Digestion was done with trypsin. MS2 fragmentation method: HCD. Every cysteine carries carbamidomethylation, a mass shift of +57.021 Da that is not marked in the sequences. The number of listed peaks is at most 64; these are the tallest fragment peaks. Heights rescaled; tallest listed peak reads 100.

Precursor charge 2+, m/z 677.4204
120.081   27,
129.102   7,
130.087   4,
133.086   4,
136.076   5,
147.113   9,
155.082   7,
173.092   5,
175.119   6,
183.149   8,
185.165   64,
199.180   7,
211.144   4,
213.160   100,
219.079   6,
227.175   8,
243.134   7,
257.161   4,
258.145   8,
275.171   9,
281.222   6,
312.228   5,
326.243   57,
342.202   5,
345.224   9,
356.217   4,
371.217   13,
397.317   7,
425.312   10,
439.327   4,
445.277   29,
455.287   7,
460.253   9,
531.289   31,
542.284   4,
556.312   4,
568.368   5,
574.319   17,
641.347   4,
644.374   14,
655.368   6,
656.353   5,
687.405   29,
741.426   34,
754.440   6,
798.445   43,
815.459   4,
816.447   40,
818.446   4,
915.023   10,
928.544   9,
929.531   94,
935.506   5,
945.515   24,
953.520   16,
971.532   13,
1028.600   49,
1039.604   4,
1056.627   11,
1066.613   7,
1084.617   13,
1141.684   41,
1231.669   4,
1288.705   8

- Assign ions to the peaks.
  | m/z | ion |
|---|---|
| 147.113 | y1 |
| 275.171 | y2 |
| 445.277 | y4 |
| 574.319 | y5 |
| 687.405 | y6 |
| 816.447 | y7 |
| 929.531 | y8 |
| 1028.600 | y9 |
| 1141.684 | y10 |
| 213.160 | b2 |
| 326.243 | b3 |
| 425.312 | b4 |
| 129.102 | y1-H2O |
| 130.087 | y1-NH3 |
| 257.161 | y2-H2O |
| 258.145 | y2-NH3 |
| 185.165 | a2 |
| 397.317 | a4 |
| 199.180 | LL-CO internal |
| 227.175 | LL internal |
| 243.134 | LE internal |
| 342.202 | VLE internal |
| 356.217 | LEL internal |
| 439.327 | LLVL internal |
| 455.287 | LVLE internal |

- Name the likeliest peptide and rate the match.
  1) VLLVLELQ(+0.98)GLQK | 99%